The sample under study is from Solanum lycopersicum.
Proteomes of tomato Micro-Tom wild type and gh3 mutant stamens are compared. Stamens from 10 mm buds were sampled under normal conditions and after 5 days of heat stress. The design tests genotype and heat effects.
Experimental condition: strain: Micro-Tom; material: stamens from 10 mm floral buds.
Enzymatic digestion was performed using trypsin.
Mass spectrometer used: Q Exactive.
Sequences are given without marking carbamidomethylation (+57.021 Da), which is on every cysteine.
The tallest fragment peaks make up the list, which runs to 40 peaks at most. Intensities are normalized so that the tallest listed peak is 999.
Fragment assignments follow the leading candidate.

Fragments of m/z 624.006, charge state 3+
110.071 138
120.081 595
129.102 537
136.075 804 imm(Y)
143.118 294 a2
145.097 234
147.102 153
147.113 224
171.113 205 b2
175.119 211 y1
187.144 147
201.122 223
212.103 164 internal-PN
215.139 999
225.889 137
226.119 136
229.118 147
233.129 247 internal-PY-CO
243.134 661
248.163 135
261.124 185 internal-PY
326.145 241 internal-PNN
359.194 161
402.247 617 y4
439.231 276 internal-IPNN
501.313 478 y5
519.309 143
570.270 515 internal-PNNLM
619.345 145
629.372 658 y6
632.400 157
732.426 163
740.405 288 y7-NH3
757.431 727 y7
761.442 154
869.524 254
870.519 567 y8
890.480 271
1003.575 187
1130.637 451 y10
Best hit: GIPNNLMPYIQQVAVGR
Est. probability: 99%
PTMs: none; Theoretical neutral mass: 1868.9931 Da; Explained intensity: 53%; Bonds covered: 8 of 16; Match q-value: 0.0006; Protein match: UDP-glucose 4-epimerase (A0A3Q7IPZ1); Species: Solanum lycopersicum; Observed mass: 1868.996 Da